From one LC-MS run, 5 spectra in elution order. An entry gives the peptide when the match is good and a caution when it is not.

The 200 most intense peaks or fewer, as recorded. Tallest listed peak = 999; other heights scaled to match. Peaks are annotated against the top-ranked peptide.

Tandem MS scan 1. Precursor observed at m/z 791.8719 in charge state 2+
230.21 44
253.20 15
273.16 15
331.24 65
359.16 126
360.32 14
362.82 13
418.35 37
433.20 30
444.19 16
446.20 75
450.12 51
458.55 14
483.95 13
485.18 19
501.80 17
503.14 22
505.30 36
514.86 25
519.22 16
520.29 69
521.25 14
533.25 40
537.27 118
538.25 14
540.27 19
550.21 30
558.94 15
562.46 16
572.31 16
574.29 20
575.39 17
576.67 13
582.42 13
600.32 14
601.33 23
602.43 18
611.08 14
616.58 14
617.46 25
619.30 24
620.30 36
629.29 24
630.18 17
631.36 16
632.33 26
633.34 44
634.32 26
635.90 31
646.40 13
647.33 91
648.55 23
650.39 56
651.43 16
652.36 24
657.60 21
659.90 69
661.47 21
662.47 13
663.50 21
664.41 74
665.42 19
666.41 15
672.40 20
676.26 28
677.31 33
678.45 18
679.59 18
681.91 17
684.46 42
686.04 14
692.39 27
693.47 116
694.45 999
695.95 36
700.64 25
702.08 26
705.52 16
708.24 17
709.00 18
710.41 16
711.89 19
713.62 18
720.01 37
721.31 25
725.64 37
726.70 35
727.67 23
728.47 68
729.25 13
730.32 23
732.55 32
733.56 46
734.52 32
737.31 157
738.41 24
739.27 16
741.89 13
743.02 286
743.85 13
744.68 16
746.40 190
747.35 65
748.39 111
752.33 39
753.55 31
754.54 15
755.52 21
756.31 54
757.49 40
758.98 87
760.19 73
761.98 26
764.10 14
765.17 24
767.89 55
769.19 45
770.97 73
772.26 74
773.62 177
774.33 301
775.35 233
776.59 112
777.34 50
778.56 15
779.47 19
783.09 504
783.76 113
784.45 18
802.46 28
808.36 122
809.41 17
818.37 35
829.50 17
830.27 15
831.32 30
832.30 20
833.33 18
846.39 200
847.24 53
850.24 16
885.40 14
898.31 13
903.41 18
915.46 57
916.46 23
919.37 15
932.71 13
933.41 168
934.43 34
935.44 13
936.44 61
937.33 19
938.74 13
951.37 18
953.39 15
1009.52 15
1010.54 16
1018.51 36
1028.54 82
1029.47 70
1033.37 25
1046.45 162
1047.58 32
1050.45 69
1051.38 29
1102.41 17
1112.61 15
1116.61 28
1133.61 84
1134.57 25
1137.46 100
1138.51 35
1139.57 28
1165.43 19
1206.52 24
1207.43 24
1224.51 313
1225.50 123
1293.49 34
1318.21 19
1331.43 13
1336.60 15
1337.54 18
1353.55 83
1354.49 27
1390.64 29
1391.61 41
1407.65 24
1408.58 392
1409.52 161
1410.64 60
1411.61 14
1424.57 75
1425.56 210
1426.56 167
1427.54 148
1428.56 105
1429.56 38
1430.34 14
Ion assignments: y3 +C[+57.0215]DR 450.12; y4 +S 537.27; y5 +L 650.39; y6 +S 737.31; y7 +A 808.36; y8 +Q 936.44; y9 +N 1050.45; y10 +S 1137.46; y11 +S 1224.51; b1 +[+229.1629]-E 359.16; b2 +S 446.20; b3 +S 533.25; b4 +N 647.33; b5 +Q 775.35; b6 +A 846.39; b7 +S 933.41; b8 +L 1046.45; b9 +S 1133.61; b10 +C[+57.0215] 1293.49; b11 +D 1408.58; y9-NH3 1033.37; y11-H2O 1206.52; y11-NH3 1207.43; b4-H2O 629.29; b7-H2O 915.46; b8-H2O 1028.54; b9-NH3 1116.61; b11-H2O 1390.64; b11-NH3 1391.61; a1 331.24; a3 505.30; a4 619.30; prec-H2O^2 783.09; b1 iso1 360.32; y4 iso1 538.25; y5 iso1 651.43; y6 iso1 738.41; y7 iso1 809.41; b6 iso1 847.24; b7 iso1 934.43; y8 iso1 937.33; b8 iso1 1047.58; y9 iso1 1051.38; b9 iso1 1134.57; y10 iso1 1138.51; y11 iso1 1225.50; b11 iso1 1409.52
First choice: [+229.1629]-ESSNQASLSC[+57.0215]DR [99%]

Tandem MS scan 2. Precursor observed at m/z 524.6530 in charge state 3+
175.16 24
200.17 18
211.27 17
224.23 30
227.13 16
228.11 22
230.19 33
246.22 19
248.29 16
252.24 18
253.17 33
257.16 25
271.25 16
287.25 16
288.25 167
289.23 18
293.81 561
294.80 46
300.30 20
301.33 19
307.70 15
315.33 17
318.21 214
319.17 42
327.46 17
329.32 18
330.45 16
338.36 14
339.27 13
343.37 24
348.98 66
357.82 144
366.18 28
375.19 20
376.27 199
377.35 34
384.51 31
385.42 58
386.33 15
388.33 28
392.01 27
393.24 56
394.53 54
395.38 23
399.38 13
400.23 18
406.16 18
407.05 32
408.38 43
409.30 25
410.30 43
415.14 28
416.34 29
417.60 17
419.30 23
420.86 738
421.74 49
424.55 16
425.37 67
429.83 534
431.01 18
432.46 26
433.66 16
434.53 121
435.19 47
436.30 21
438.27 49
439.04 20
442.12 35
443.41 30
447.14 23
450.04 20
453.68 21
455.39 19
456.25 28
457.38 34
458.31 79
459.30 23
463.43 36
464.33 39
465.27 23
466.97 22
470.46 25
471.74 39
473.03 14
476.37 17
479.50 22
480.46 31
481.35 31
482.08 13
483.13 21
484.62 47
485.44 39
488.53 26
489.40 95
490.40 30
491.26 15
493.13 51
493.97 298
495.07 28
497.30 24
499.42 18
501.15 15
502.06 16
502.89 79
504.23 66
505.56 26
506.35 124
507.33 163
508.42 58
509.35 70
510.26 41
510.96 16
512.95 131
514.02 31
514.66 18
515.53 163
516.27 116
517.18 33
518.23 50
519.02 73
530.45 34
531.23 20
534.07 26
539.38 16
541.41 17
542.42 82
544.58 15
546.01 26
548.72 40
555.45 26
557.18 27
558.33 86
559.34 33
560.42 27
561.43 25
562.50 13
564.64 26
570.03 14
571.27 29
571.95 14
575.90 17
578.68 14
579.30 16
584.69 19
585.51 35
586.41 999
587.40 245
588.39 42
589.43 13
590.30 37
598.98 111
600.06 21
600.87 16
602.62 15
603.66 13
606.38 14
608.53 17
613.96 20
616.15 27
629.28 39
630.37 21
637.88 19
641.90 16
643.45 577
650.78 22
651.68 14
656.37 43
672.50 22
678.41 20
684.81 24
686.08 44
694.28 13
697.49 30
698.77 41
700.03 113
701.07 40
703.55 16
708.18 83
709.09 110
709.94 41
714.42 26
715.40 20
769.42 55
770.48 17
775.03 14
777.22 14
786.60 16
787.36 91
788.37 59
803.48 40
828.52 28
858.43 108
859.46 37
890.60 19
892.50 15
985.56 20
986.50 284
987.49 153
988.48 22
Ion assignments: y1 +K[+229.1629] 376.27; y2 +L 489.40; y3 +P 586.41; y3^2 293.81; y4 +Q 714.42; y4^2 357.82; b2 +[+229.1629]-LL 456.25; b3 +S[+27.9949] 571.27; b5 +ES 787.36; b6 +A 858.43; b6^2 429.83; b7 +Q 986.50; b7^2 493.97; b8^2 +P 542.42; b9^2 +L 598.98; b6-H2O^2 420.86; y1 iso1 377.35; y2 iso1 490.40; y3 iso1 587.40; b5 iso1 788.37; b6 iso1 859.46; b7 iso1 987.49
First choice: [+229.1629]-LLS[+27.9949]ESAQPLK[+229.1629] [75%] or [+229.1629]-LLSES[+27.9949]AQPLK[+229.1629] [10%]

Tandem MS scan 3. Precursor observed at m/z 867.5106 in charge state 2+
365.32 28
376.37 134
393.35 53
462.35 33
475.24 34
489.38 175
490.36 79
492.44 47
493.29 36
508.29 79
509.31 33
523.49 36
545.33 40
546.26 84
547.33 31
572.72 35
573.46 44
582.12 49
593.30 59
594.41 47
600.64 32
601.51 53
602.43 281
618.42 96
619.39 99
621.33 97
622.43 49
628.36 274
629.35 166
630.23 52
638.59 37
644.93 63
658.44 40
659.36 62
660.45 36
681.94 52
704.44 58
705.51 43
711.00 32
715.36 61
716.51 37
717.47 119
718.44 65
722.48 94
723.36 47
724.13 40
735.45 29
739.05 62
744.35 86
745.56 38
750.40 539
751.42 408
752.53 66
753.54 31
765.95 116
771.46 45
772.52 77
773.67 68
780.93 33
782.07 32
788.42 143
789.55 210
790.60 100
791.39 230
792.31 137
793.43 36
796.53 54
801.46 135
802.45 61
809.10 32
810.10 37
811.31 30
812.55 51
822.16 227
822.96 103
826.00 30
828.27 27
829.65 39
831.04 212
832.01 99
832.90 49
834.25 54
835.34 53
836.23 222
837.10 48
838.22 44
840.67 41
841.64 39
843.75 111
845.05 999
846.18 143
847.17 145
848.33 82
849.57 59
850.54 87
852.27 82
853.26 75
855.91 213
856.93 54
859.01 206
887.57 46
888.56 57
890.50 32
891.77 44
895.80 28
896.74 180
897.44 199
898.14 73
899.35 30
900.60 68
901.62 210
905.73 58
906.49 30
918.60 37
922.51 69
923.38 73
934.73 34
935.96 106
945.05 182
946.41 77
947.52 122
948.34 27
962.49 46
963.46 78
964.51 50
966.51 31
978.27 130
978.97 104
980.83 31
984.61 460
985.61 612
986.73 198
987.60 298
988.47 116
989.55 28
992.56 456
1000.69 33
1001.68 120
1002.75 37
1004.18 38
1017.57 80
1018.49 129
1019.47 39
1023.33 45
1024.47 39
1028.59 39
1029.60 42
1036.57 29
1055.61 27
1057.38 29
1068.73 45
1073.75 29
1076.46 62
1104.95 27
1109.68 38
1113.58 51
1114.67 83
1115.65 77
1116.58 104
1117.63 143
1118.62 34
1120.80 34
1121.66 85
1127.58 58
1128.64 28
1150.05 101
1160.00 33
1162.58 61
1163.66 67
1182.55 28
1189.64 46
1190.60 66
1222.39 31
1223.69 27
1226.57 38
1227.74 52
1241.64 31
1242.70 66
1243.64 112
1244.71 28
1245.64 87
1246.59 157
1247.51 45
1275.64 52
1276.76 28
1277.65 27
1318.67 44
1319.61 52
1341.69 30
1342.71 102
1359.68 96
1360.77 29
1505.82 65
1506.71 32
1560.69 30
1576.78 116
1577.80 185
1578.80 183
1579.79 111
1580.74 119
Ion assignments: y1 +K[+229.1629] 376.37; y2 +L 489.38; y3 +E 618.42; y4 +V 717.47; y5 +A 788.42; y6 +V 887.57; y7 +P 984.61; b1 +[+229.1629]-Y 393.35; b2 +S[+27.9949] 508.29; b3 +L 621.33; b4 +E 750.40; b7 +PVA 1017.57; b8 +V 1116.58; b9 +E 1245.64; b9-H2O 1227.74; a1 365.32; a4 722.48; b2 iso1 509.31; b3 iso1 622.43; y4 iso1 718.44
First choice: [+229.1629]-YS[+27.9949]LEPVAVELK[+229.1629] [40%]

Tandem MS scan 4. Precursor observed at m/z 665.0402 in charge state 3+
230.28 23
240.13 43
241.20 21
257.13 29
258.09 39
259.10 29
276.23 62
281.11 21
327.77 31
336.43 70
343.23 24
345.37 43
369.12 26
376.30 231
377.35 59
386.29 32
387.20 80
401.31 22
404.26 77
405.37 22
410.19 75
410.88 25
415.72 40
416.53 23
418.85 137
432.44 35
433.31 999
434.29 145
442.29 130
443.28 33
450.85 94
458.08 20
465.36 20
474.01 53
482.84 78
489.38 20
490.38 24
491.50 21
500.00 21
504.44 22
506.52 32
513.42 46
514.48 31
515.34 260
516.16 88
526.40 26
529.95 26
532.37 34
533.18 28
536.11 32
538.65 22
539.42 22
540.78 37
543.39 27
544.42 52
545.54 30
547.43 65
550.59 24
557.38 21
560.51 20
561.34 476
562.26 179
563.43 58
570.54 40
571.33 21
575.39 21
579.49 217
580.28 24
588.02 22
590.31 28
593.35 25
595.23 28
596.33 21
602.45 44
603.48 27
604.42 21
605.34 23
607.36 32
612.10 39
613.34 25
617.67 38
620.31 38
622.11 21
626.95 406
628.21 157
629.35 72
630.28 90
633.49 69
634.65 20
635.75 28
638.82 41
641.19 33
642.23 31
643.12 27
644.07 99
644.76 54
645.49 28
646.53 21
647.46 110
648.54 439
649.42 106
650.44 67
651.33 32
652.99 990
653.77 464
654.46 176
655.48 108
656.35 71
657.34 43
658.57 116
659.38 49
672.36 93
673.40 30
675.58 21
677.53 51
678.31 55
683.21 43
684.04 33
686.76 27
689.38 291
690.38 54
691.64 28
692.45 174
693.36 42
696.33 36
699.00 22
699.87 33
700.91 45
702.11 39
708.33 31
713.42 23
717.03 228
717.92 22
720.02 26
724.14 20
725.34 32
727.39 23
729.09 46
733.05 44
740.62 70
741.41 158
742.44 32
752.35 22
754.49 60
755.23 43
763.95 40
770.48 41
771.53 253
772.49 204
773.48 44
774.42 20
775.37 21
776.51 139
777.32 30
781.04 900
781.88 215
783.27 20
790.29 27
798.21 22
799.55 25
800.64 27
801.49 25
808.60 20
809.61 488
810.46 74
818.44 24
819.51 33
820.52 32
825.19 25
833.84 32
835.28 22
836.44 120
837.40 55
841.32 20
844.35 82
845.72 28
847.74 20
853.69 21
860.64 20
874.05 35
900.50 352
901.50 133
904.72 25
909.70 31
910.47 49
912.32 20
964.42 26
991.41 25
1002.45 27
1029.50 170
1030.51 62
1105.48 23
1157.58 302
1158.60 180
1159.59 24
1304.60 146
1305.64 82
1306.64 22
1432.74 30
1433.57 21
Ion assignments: y1 +K[+229.1629] 376.30; y2 +G 433.31; y3 +Q 561.34; y4 +Q 689.38; y5 +F 836.44; y5^2 418.85; b1 +[+229.1629]-I 343.23; b5 771.53; b6 +E 900.50; b6^2 450.85; b7 +E 1029.50; b7^2 515.34; b8 +Q 1157.58; b8^2 579.49; b9 +F 1304.60; b9^2 652.99; b10 +Q 1432.74; b10^2 717.03; b11^2 +Q 781.04; b12^2 +G 809.61; y4-NH3 672.36; b9-H2O^2 644.07; y1 iso1 377.35; y2 iso1 434.29; y3 iso1 562.26; y4-NH3 iso1 673.40; y4 iso1 690.38; y5 iso1 837.40; b6 iso1 901.50; b7 iso1 1030.51; b8 iso1 1158.60; b9 iso1 1305.64; b10 iso1 1433.57
First choice: [+229.1629]-ISS[+27.9949]LLEEQFQQGK[+229.1629] [45%] or [+229.1629]-IS[+27.9949]SLLEEQFQQGK[+229.1629] [40%]

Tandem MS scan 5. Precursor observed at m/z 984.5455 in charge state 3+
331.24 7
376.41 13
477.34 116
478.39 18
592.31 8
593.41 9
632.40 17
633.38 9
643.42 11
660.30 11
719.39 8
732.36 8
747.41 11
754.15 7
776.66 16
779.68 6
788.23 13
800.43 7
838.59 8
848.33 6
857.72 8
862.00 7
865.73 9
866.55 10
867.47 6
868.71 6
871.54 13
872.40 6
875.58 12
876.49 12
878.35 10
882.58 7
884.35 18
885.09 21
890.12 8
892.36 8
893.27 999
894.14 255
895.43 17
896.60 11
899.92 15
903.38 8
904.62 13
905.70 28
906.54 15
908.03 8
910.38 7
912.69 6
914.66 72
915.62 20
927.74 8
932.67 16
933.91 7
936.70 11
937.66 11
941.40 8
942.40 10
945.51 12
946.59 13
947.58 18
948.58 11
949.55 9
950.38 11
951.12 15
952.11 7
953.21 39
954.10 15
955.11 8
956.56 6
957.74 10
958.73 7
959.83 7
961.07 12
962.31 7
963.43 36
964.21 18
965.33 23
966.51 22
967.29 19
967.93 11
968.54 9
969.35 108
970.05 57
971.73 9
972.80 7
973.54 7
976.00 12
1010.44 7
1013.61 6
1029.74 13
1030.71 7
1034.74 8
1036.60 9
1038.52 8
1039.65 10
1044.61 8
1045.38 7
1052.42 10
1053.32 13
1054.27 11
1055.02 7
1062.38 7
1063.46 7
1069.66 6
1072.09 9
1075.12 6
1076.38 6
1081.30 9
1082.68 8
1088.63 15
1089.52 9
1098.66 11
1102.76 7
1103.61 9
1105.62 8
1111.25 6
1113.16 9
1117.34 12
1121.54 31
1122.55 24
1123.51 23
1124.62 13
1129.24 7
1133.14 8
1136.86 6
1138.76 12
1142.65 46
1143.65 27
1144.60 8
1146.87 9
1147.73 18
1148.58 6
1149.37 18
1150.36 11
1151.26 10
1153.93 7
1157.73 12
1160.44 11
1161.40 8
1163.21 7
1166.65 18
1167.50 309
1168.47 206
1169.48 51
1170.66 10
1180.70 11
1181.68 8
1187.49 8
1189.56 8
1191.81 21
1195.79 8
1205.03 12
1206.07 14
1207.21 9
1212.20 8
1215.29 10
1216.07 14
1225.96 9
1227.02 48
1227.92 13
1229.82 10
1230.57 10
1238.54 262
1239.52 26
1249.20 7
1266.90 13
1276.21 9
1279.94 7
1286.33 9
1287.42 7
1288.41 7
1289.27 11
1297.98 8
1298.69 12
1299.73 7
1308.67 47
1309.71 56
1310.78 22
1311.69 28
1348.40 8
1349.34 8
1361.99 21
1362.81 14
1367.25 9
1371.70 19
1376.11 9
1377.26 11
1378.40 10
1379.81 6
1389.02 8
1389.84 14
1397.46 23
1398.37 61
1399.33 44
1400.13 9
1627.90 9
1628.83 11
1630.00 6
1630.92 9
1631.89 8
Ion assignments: y2 +TK[+229.1629] 477.34; y9 1142.65; y14^2 893.27; y22^2 1311.69; b7 965.33; b9 +SD 1167.50; b14^2 905.70; b21^2 1238.54; y2 iso1 478.39; y9 iso1 1143.65; b9 iso1 1168.47
First choice: [+229.1629]-TATES[+27.9949]FASDPILYRPVAVALDTK[+229.1629] [45%] or [+229.1629]-TAT[+27.9949]ESFASDPILYRPVAVALDTK[+229.1629] [25%] or [+229.1629]-T[+27.9949]ATESFASDPILYRPVAVALDTK[+229.1629] [20%]

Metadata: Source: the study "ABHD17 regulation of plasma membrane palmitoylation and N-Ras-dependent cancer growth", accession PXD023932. The sample was obtained from Homo sapiens. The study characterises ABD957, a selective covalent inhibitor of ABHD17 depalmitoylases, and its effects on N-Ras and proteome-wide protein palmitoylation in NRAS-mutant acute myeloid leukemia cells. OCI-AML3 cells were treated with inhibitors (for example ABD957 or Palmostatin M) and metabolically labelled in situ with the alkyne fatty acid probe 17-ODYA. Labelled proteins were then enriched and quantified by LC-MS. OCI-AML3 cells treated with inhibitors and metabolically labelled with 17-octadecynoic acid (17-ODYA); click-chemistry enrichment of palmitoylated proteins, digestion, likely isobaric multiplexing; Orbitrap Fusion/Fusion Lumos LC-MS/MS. Conditions of this sample: strain: OCI-AML3; material: cells. Digestion enzyme: trypsin. Fragmentation was done with CID. MS2 resolution: low (0.5 m/z tolerance).